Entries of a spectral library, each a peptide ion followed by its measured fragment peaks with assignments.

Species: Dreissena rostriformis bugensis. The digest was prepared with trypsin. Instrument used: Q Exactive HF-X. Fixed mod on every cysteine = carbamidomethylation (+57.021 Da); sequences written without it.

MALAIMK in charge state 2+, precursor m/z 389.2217
104.046 71
104.053 999 imm(M)
110.071 45
111.896 40
120.081 189
129.102 296 y1-H2O
130.069 339
130.086 133 y1-NH3
136.075 58
147.113 400 y1
157.134 194 internal-AL-CO
158.092 59
170.060 74
173.128 61
175.090 677 a2
175.118 402
182.761 38
185.129 436 internal-AL
187.144 119
192.998 59
194.994 68
196.144 66
198.013 38
203.085 299 b2
204.091 44 b2+i
215.138 65
217.136 97
239.138 42
256.165 566 internal-ALA
260.142 86 y2-H2O
278.153 688 y2
278.505 42
279.152 53
298.212 188 internal-LAI
303.213 64
307.703 39
316.169 138 b3
341.256 120
345.224 107
369.249 139 internal-ALAI
371.243 118
372.228 165
387.206 85 b4
391.238 304 y3
410.509 82
429.247 47
462.273 276 y4
575.357 269 y5
646.396 346 y6
Estimated confidence: 0.99

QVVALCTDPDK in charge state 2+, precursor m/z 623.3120
101.071 181 a1
102.055 107
110.071 280
119.081 116
120.081 213
129.065 106
129.102 836 y1-H2O
130.086 258 y1-NH3
136.076 317
147.113 613 y1
155.117 125
175.119 287
182.129 177
183.113 300
185.165 228
195.075 118
200.139 999 a2
201.121 111
210.123 171 b2-H2O
212.101 91
213.085 136
218.148 98
228.134 558 b2
230.113 242
240.133 92
246.182 191
251.103 139
262.146 132
310.176 286 b3-NH3
341.216 183
359.192 660 y3
377.109 94 internal-CTD
378.112 459
380.224 132
381.210 102 b4-NH3
474.217 93 y4
500.239 293
549.254 103
575.263 124 y5
614.292 131
620.299 198
632.295 136
673.361 140
674.343 95
676.378 173
691.336 211
718.377 142
731.356 110
735.295 390 y6
760.381 106
815.408 228
819.400 205
820.367 156
848.381 186 y7
849.373 97
869.417 154 b8-H2O
903.451 156
906.427 845
919.417 238 y8
920.404 113
999.479 193
1002.497 102
1018.487 279 y9
1019.503 489
Estimated confidence: 0.99

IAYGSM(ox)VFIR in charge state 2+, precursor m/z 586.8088
101.071 57
102.055 73
104.053 49 imm(M)
110.071 91
120.081 236 imm(F)
129.066 54
129.102 251
130.086 78
136.076 549 imm(Y)
145.097 67
147.113 131
157.133 304 a2
169.097 48
171.112 54
173.092 109
175.119 242 y1
185.128 269 b2
197.128 159
201.123 72
207.113 84
210.025 45
215.139 576
221.091 45
225.123 65
243.133 137
286.175 80
288.202 48 y2
296.159 55
308.161 140
326.170 222
327.203 54
344.180 38
351.202 51
379.197 127
397.207 145
415.217 42
427.200 58
435.270 82 y3
445.210 118
476.252 109
494.747 39 y8²⁺
498.238 43
534.340 71 y4
555.295 111
573.305 999
575.306 73
644.343 307
663.313 49
681.368 67 y5
704.405 59 y6-CH4SO
757.423 122
761.432 314 y7-CH4SO
768.400 60 y6
825.428 289 y7
828.465 91
863.458 54
924.492 376 y8-CH4SO
929.516 105
954.447 49
988.493 167 y8
989.482 91
995.525 195 y9-CH4SO
1059.525 93 y9
1198.584 40
Estimated confidence: 0.99

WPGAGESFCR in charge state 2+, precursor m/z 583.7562
101.072 203
110.072 500
112.087 164 imm(R-NH3)
115.087 176
120.081 469 imm(F)
129.102 999
130.065 163
130.087 214
133.043 202 imm(C(cam))
136.076 530
147.113 292
155.082 208
157.133 215
159.092 555 imm(W)
159.113 403
170.060 653
173.129 165
175.119 931 y1
185.165 195
186.124 198
201.123 172
226.119 250 internal-PGA
258.088 171
266.173 206
283.643 419
296.106 325
296.141 235
297.641 514
301.657 187
324.135 237
329.156 177
340.186 282
354.183 409
389.703 356
424.212 521
433.217 445
439.130 151
490.718 385 y9²⁺
491.287 242
503.284 435
522.815 197
569.249 280 y4
575.224 228
578.326 177
578.653 335
579.356 177
594.274 576
606.302 196
643.357 154
647.882 164
660.389 169
688.310 434
700.397 240
739.352 168
755.311 417 y6
756.449 177
769.431 152
773.466 182
778.352 329
797.941 173
826.347 459 y7
849.388 281
883.373 785 y8
980.423 710 y9
Estimated confidence: 0.99

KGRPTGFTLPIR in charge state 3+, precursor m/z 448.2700
101.071 110
102.055 72
102.092 429
110.071 161
115.087 75
120.081 550 imm(F)
123.117 82
129.102 482
130.086 115
136.076 500
147.113 208
157.133 73
158.093 99 y1-NH3
173.128 121
175.119 605 y1
183.149 89
187.144 895
193.131 111 y3²⁺
197.103 77
199.181 154
215.139 168
223.107 70
225.099 73
235.119 102
240.134 95
255.145 220
260.197 94
272.171 148
288.203 107 y2
301.189 72
350.201 181
358.713 96
368.229 164 y3-NH3
385.256 999 y3
405.716 84
433.184 139
478.195 94
480.257 99
498.340 247 y4
518.274 105
522.266 346
546.265 119
563.286 98
579.332 82
580.322 147 b6-NH3
591.279 182
599.388 278 y5
600.384 115
602.361 134
607.854 329 y11²⁺
619.290 82
637.293 299
680.337 632
681.353 190
692.406 71
699.390 85
716.423 75 a7
727.384 108 b7-NH3
744.416 72 b7
810.428 106
827.459 70 b8-H2O
828.435 129 b8-NH3
876.441 113
1001.576 77 y9
Estimated confidence: 0.99